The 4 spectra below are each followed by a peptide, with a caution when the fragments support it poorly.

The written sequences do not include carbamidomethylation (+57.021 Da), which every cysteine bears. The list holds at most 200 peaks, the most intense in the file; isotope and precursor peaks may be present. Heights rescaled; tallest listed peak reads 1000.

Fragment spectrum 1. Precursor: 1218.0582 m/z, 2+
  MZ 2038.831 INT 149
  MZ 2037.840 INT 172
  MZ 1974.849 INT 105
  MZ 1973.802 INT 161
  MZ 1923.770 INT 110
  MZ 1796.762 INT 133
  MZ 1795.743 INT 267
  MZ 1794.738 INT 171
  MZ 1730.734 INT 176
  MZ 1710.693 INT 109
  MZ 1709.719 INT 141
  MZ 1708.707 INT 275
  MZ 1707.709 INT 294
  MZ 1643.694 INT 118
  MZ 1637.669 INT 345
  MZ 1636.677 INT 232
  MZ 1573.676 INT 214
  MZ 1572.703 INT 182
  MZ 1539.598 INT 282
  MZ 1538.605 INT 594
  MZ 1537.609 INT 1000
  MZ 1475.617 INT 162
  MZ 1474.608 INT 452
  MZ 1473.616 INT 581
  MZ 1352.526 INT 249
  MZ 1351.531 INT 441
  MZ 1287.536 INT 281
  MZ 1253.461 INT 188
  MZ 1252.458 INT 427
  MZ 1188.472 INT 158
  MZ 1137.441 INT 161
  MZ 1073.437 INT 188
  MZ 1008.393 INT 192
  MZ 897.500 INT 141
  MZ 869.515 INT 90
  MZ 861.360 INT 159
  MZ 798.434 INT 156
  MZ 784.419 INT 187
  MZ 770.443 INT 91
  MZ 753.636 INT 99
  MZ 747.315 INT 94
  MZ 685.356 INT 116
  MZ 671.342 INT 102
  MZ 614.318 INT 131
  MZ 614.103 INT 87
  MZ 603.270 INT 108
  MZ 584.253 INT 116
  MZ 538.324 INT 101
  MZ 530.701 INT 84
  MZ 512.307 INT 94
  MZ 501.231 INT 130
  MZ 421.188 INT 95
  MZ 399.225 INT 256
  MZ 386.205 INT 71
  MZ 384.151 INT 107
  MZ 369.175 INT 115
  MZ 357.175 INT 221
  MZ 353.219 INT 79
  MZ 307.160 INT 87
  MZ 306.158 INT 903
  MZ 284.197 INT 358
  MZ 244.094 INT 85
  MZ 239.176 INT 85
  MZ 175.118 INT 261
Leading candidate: IGILDQSAVWVDEM[Oxidation]NYYDMR via the M+1 peak - 0.99
Fragment ions: y1 at 175.118 | y2 at 306.158 | y3 at 421.188 | y4 at 584.253 | y5 at 747.315 | y6 at 861.360 | y7 at 1008.393 | y8 at 1137.441 | y9 at 1252.458 | y10 at 1351.531 | y11 at 1537.609 | y12 at 1636.677 | y13 at 1707.709 | y14 at 1794.738 | y16 at 2037.840 | b3 at 284.197 | b5 at 512.307 | b8 at 798.434 | b9 at 897.500 | y8-CH4SO at 1073.437 | y9-CH4SO at 1188.472 | y10-CH4SO at 1287.536 | y11-CH4SO at 1473.616 | y14-CH4SO at 1730.734 | a8 at 770.443 | a9 at 869.515 | int DQ at 244.094 | int LDQ at 357.175 | int QSAV at 386.205 | int GILD at 399.225 | y2 iso1 at 307.160 | y9 iso1 at 1253.461 | y10 iso1 at 1352.526 | y11-CH4SO iso1 at 1474.608 | y11-CH4SO iso2 at 1475.617 | y11 iso1 at 1538.605 | y11 iso2 at 1539.598 | y12 iso1 at 1637.669 | y13 iso1 at 1708.707 | y13 iso2 at 1709.719 | y14 iso1 at 1795.743 | y14 iso2 at 1796.762 | y16 iso1 at 2038.831

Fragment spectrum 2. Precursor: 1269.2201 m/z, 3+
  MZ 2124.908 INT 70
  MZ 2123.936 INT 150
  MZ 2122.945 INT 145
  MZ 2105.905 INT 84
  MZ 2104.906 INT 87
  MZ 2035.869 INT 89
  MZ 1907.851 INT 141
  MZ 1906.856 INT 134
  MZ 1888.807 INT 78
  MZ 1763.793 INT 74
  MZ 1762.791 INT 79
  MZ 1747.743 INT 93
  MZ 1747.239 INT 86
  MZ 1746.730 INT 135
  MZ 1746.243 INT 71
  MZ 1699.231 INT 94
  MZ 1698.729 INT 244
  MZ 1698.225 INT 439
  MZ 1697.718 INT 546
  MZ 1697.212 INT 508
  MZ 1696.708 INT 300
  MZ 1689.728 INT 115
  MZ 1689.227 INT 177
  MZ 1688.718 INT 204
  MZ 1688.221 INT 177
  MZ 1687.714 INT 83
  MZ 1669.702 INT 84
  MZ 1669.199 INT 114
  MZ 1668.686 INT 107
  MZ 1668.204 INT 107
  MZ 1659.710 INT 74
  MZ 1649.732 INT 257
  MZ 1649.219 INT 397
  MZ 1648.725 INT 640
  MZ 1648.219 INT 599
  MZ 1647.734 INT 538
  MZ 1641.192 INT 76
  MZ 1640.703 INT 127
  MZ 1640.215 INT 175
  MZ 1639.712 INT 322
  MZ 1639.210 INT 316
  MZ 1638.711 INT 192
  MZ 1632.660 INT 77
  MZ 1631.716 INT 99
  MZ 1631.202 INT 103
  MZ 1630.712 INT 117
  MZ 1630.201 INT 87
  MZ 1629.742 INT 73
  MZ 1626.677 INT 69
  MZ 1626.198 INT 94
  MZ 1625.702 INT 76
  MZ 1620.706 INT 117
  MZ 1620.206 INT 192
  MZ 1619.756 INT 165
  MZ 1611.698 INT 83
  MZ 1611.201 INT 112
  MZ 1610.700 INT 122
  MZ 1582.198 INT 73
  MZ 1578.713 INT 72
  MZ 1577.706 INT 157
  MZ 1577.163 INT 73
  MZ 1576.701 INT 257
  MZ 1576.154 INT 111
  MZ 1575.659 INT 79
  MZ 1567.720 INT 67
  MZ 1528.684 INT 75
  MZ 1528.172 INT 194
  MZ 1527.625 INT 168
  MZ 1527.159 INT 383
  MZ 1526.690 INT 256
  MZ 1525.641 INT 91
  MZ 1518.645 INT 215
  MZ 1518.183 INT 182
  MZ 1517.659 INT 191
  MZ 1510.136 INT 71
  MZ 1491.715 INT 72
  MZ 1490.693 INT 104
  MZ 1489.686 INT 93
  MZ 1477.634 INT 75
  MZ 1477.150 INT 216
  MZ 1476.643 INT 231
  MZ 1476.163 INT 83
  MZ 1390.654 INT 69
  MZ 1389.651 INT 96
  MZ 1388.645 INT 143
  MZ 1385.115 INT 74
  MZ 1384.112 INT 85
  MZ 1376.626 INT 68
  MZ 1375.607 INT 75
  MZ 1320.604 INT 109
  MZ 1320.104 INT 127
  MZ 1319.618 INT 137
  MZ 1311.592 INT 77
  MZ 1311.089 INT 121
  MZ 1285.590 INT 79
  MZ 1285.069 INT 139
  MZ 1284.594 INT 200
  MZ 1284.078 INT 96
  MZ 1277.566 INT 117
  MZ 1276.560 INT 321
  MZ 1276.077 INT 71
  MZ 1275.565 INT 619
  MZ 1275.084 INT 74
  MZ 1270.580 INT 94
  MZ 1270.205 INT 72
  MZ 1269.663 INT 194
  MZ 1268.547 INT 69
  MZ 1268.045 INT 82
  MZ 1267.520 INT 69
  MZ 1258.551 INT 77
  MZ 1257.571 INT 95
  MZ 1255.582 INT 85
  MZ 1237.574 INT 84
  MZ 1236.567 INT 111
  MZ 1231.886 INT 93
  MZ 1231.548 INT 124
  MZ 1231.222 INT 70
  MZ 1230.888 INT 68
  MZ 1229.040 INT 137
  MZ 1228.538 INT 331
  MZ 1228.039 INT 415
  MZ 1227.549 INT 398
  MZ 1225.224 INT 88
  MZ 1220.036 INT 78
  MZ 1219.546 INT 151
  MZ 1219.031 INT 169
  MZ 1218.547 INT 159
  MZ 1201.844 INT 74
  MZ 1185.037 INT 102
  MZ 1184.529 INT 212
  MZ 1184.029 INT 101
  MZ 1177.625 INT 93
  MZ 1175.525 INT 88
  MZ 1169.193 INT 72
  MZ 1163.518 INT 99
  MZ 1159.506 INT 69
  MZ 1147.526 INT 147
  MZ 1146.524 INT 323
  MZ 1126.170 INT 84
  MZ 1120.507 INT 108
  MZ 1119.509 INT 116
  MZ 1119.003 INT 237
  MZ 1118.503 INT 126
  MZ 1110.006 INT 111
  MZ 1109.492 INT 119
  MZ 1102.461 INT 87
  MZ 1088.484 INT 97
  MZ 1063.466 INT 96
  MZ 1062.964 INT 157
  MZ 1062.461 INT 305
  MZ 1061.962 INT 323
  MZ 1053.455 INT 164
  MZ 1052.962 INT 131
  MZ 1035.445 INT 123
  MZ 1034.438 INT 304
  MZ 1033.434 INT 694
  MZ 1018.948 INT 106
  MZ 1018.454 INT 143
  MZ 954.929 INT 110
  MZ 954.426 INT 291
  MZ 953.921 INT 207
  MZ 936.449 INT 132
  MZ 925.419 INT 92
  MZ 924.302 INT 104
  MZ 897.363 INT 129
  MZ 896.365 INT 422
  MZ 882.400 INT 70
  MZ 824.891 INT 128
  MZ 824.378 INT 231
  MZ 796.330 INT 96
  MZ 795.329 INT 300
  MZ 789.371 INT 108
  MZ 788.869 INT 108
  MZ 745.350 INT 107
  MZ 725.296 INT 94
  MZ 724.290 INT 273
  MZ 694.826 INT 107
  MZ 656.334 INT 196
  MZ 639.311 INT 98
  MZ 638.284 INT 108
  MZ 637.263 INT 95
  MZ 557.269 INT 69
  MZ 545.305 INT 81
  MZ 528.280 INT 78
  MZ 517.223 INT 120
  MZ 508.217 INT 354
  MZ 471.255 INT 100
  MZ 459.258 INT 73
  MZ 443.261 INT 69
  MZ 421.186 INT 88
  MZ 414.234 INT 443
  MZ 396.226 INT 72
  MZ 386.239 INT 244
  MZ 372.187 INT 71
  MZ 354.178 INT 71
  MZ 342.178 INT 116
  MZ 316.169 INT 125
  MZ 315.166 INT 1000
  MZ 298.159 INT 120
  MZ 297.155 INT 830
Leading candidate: VSQVGGQTS[Phospho]DEALSMLSEGSDASTIEIHTASESCNK - 0.50 or VSQVGGQTSDEALS[Phospho]MLSEGSDASTIEIHTASESCNK - 0.30 or VSQVGGQT[Phospho]SDEALSMLSEGSDASTIEIHTASESCNK - 0.15
Fragment ions (best match): y3 at 421.186 | y4 at 508.217 | y5 at 637.263 | y6 at 724.290 | y7 at 795.329 | y8 at 896.365 | y9 at 1033.434 | y9^2+ at 517.223 | y10 at 1146.524 | y11 at 1275.565 | y11^2+ at 638.284 | y12 at 1388.645 | y12^2+ at 694.826 | y13 at 1489.686 | y13^2+ at 745.350 | y14 at 1576.701 | y14^2+ at 788.869 | y15 at 1647.734 | y15^2+ at 824.378 | y16 at 1762.791 | y17^2+ at 925.419 | y18 at 1906.856 | y18^2+ at 953.921 | y19 at 2035.869 | y19^2+ at 1018.454 | y20 at 2122.945 | y20^2+ at 1061.962 | y21^2+ at 1118.503 | y22^2+ at 1184.029 | y23^2+ at 1227.549 | y24^2+ at 1284.078 | y25^2+ at 1319.618 | y26^2+ at 1384.112 | y29^2+ at 1575.659 | y31^2+ at 1668.204 | y32^2+ at 1696.708 | y33^2+ at 1746.243 | b3 at 315.166 | b4 at 414.234 | b5 at 471.255 | b6 at 528.280 | b7 at 656.334 | y11-H2O at 1257.571 | y11-NH3 at 1258.551 | y15-H2O at 1629.742 | y18-H2O at 1888.807 | y20-H2O at 2104.906 | y20-H2O^2+ at 1052.962 | y21-H2O^2+ at 1109.492 | y22-NH3^2+ at 1175.525 | y23-H2O^2+ at 1218.547 | y23-NH3^2+ at 1219.031 | y24-H2O^2+ at 1275.084 | y25-NH3^2+ at 1311.089 | y26-NH3^2+ at 1375.607 | y28-H3PO4^2+ at 1476.163 | y29-H3PO4^2+ at 1526.690 | y31-NH3^2+ at 1659.710 | y32-H2O^2+ at 1687.714 | b3-H2O at 297.155 | b4-H2O at 396.226 | b7-NH3 at 639.311 | a4 at 386.239 | a5 at 443.261 | precursor-H3PO4^3+ at 1236.567 | int QVGG at 342.178 | int SQVG at 372.187 | b3-H2O iso1 at 298.159 | b3 iso1 at 316.169 | y6 iso1 at 725.296 | y14^2+ iso1 at 789.371 | y7 iso1 at 796.330 | y15^2+ iso1 at 824.891 | y8 iso1 at 897.363 | y18^2+ iso1 at 954.426 | y18^2+ iso2 at 954.929 | y19^2+ iso1 at 1018.948 | y9 iso1 at 1034.438 | y9 iso2 at 1035.445 | y20-H2O^2+ iso1 at 1053.455 | y20^2+ iso1 at 1062.461 | y20^2+ iso2 at 1062.964 | y20^2+ iso3 at 1063.466 | y21-H2O^2+ iso1 at 1110.006 | y21^2+ iso1 at 1119.003 | y21^2+ iso2 at 1119.509 | y10 iso1 at 1147.526 | y22^2+ iso1 at 1184.529 | y22^2+ iso2 at 1185.037 | y23-NH3^2+ iso1 at 1219.546 | y23-NH3^2+ iso2 at 1220.036 | y23^2+ iso1 at 1228.039 | y23^2+ iso2 at 1228.538 | y23^2+ iso3 at 1229.040 | y11 iso1 at 1276.560 | y11 iso2 at 1277.566 | y24^2+ iso1 at 1284.594 | y25-NH3^2+ iso1 at 1311.592 | y25^2+ iso1 at 1320.104 | y25^2+ iso2 at 1320.604 | y12 iso1 at 1389.651 | y12 iso2 at 1390.654 | y28-H3PO4^2+ iso1 at 1476.643 | y28-H3PO4^2+ iso2 at 1477.150 | y28-H3PO4^2+ iso3 at 1477.634 | y13 iso1 at 1490.693 | y13 iso2 at 1491.715 | y29^2+ iso1 at 1576.154 | y14 iso1 at 1577.706 | y14 iso2 at 1578.713 | y15 iso1 at 1648.725 | y15 iso2 at 1649.732 | y31^2+ iso1 at 1668.686 | y31^2+ iso2 at 1669.199 | y31^2+ iso3 at 1669.702 | y32-H2O^2+ iso1 at 1688.221 | y32-H2O^2+ iso2 at 1688.718 | y32-H2O^2+ iso3 at 1689.227 | y32^2+ iso1 at 1697.212 | y32^2+ iso2 at 1697.718 | y32^2+ iso3 at 1698.225 | y33^2+ iso1 at 1746.730 | y33^2+ iso2 at 1747.239 | y33^2+ iso3 at 1747.743 | y16 iso1 at 1763.793 | y18 iso1 at 1907.851 | y20-H2O iso1 at 2105.905 | y20 iso1 at 2123.936 | y20 iso2 at 2124.908

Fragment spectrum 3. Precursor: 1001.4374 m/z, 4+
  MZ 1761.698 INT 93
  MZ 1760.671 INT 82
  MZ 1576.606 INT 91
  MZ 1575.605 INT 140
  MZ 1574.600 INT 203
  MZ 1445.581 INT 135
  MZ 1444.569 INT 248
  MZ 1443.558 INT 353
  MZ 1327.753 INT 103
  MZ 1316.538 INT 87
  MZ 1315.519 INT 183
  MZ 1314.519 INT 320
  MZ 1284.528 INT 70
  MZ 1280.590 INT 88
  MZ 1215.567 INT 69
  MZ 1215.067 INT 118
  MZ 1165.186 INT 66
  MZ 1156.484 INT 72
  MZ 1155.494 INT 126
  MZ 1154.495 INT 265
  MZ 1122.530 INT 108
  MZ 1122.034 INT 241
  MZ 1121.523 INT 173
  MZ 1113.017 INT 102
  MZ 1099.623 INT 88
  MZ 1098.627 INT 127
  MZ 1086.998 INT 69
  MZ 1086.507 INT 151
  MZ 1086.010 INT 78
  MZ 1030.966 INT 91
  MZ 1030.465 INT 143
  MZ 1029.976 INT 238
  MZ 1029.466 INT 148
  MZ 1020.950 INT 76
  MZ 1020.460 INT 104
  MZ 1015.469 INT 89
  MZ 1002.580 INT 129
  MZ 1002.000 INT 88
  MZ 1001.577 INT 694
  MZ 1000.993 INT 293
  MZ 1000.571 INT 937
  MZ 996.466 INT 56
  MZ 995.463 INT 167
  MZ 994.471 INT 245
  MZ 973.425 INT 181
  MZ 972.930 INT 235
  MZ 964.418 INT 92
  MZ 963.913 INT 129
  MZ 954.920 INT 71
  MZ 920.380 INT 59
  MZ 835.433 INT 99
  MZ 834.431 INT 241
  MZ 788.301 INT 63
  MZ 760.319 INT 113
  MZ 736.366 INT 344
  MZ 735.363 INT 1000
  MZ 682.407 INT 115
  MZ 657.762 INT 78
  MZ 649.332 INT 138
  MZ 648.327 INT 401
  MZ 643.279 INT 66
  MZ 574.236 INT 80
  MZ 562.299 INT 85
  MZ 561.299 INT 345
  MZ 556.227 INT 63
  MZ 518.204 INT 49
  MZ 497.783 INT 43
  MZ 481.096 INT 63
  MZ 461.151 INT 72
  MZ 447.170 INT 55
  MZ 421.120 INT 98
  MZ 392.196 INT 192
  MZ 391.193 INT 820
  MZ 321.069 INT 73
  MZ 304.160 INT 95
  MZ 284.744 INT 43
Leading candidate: LSEDEWTSQAHPGYGAGTGLLAWMECCCVSSGISER via the M+1 peak - 0.99
Fragment ions: y2 at 304.160 | y3 at 391.193 | y5 at 561.299 | y6 at 648.327 | y7 at 735.363 | y8 at 834.431 | y9 at 994.471 | y10 at 1154.495 | y11 at 1314.519 | y11^2+ at 657.762 | y12 at 1443.558 | y13 at 1574.600 | y14 at 1760.671 | b5 at 574.236 | b6 at 760.319 | b11 at 1284.528 | b19^2+ at 972.930 | b20^2+ at 1029.466 | b21^2+ at 1086.010 | b22^2+ at 1121.523 | b5-H2O at 556.227 | b19-H2O^2+ at 963.913 | b20-H2O^2+ at 1020.460 | b22-NH3^2+ at 1113.017 | int CC at 321.069 | int MEC at 421.120 | int WME at 447.170 | int SEDE at 461.151 | int CCC at 481.096 | int AWME at 518.204 | y3 iso1 at 392.196 | y5 iso1 at 562.299 | y6 iso1 at 649.332 | y7 iso1 at 736.366 | y8 iso1 at 835.433 | b19-H2O^2+ iso1 at 964.418 | b19^2+ iso1 at 973.425 | y9 iso1 at 995.463 | y9 iso2 at 996.466 | b20-H2O^2+ iso1 at 1020.950 | b20^2+ iso1 at 1029.976 | b20^2+ iso2 at 1030.465 | b20^2+ iso3 at 1030.966 | b21^2+ iso1 at 1086.507 | b21^2+ iso2 at 1086.998 | b22^2+ iso1 at 1122.034 | b22^2+ iso2 at 1122.530 | y10 iso1 at 1155.494 | y10 iso2 at 1156.484 | y11 iso1 at 1315.519 | y11 iso2 at 1316.538 | y12 iso1 at 1444.569 | y12 iso2 at 1445.581 | y13 iso1 at 1575.605 | y13 iso2 at 1576.606 | y14 iso1 at 1761.698

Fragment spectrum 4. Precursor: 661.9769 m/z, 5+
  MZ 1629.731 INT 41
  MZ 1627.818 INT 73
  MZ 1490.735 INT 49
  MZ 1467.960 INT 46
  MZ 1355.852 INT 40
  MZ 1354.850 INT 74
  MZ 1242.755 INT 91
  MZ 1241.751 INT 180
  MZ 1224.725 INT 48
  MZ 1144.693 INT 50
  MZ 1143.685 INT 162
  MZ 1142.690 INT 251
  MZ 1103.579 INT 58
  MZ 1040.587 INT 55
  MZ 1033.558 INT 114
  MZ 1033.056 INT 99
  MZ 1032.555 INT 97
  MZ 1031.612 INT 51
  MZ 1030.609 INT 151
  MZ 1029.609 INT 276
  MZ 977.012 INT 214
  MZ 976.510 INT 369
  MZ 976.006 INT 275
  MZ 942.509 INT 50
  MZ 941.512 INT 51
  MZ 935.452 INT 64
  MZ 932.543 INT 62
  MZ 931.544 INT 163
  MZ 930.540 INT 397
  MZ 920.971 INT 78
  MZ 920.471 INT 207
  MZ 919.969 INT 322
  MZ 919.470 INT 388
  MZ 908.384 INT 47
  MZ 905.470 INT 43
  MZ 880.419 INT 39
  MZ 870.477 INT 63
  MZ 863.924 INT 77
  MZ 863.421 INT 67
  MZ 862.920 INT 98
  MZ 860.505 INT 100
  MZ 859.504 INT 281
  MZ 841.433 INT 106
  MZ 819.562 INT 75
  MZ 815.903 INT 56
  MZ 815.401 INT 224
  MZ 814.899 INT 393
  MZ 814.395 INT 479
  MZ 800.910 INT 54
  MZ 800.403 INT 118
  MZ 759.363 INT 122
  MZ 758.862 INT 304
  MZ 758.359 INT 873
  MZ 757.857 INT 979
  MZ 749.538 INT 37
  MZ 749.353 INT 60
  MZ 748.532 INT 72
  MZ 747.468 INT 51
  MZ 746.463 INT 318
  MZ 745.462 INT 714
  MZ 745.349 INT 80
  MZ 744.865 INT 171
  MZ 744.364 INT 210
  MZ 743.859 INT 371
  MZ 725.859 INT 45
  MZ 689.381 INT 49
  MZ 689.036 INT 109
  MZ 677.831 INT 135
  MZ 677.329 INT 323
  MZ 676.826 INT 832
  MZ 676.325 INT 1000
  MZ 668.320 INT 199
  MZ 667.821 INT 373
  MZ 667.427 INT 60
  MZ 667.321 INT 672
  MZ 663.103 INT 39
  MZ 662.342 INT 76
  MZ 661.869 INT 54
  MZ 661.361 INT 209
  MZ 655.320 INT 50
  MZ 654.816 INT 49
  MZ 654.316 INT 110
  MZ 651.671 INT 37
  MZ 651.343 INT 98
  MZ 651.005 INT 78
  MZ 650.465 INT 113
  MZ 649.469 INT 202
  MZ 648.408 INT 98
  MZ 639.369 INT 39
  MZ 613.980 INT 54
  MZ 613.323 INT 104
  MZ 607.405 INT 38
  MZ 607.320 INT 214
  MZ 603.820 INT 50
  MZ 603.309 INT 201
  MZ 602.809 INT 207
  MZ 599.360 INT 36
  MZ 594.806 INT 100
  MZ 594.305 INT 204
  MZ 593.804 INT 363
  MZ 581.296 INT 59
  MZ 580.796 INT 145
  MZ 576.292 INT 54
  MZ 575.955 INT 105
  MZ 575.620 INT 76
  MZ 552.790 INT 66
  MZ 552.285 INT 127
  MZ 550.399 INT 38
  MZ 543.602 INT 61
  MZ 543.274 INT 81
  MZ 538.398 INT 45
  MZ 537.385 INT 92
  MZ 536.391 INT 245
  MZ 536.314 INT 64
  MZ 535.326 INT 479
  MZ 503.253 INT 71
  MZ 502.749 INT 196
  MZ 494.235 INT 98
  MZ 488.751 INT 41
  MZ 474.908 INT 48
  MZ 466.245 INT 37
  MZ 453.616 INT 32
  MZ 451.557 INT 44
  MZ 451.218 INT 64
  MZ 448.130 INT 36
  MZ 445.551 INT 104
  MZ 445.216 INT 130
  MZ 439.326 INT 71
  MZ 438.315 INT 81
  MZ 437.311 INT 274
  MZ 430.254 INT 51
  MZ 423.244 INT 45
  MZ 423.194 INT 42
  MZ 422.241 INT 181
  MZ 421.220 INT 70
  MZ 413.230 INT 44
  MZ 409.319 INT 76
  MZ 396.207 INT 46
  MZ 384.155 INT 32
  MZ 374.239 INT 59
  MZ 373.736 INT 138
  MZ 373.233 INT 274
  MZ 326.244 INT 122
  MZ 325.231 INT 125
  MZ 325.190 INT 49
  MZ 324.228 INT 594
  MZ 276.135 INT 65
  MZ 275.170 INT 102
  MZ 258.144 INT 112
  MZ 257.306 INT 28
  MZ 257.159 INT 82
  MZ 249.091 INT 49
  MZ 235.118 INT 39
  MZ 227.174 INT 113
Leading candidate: GLDHAIPHYVTM[Oxidation]YLPLLLVLVANPILFQK via the M+1 peak - 0.99
Fragment ions: y2 at 275.170 | y3 at 422.241 | y4 at 535.326 | y5 at 648.408 | y6 at 745.462 | y6^2+ at 373.233 | y7 at 859.504 | y7^2+ at 430.254 | y8 at 930.540 | y9 at 1029.609 | y10 at 1142.690 | y11 at 1241.751 | y12 at 1354.850 | b4 at 423.194 | b5 at 494.235 | b6 at 607.320 | b8 at 841.433 | b8^2+ at 421.220 | b9^2+ at 502.749 | b10 at 1103.579 | b10^2+ at 552.285 | b11^2+ at 602.809 | b12^2+ at 676.325 | b12^3+ at 451.218 | b13^2+ at 757.857 | b14 at 1627.818 | b14^2+ at 814.395 | b14^3+ at 543.274 | b15^2+ at 862.920 | b15^3+ at 575.620 | b16^2+ at 919.470 | b16^3+ at 613.323 | b17^2+ at 976.006 | b17^3+ at 651.005 | b18^2+ at 1032.555 | y2-H2O at 257.159 | y11-NH3 at 1224.725 | b11-H2O^2+ at 593.804 | b12-H2O^2+ at 667.321 | a3 at 258.144 | a5 at 466.245 | int LL at 227.174 | int PH at 235.118 | int TM[Oxidation] at 249.091 | int FQ at 276.135 | int LPL at 324.228 | int NPI at 325.190 | int LLV at 326.244 | int ILF at 374.239 | int LPLL at 437.311 | int LLLV at 439.326 | int PILFQ at 599.360 | int PLLLVL at 649.469 | int LPL iso1 at 325.231 | y6^2+ iso1 at 373.736 | y3 iso1 at 423.244 | int LPLL iso1 at 438.315 | b12^3+ iso1 at 451.557 | b9^2+ iso1 at 503.253 | b14^3+ iso1 at 543.602 | b10^2+ iso1 at 552.790 | b15^3+ iso1 at 575.955 | b15^3+ iso2 at 576.292 | b11-H2O^2+ iso1 at 594.305 | b11-H2O^2+ iso2 at 594.806 | b11^2+ iso1 at 603.309 | b11^2+ iso2 at 603.820 | int PLLLVL iso1 at 650.465 | b17^3+ iso1 at 651.343 | b17^3+ iso2 at 651.671 | b12-H2O^2+ iso1 at 667.821 | b12-H2O^2+ iso2 at 668.320 | b12^2+ iso1 at 676.826 | b12^2+ iso2 at 677.329 | b12^2+ iso3 at 677.831 | y6 iso1 at 746.463 | y6 iso2 at 747.468 | b13^2+ iso1 at 758.359 | b13^2+ iso2 at 758.862 | b13^2+ iso3 at 759.363 | b14^2+ iso1 at 814.899 | b14^2+ iso2 at 815.401 | b14^2+ iso3 at 815.903 | y7 iso1 at 860.505 | b15^2+ iso1 at 863.421 | b15^2+ iso2 at 863.924 | b16^2+ iso1 at 919.969 | b16^2+ iso2 at 920.471 | b16^2+ iso3 at 920.971 | y8 iso1 at 931.544 | y8 iso2 at 932.543 | b17^2+ iso1 at 976.510 | b17^2+ iso2 at 977.012 | y9 iso1 at 1030.609 | y9 iso2 at 1031.612 | b18^2+ iso1 at 1033.056 | b18^2+ iso2 at 1033.558 | y10 iso1 at 1143.685 | y10 iso2 at 1144.693 | y11 iso1 at 1242.755 | y12 iso1 at 1355.852

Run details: Organism(s): Homo sapiens. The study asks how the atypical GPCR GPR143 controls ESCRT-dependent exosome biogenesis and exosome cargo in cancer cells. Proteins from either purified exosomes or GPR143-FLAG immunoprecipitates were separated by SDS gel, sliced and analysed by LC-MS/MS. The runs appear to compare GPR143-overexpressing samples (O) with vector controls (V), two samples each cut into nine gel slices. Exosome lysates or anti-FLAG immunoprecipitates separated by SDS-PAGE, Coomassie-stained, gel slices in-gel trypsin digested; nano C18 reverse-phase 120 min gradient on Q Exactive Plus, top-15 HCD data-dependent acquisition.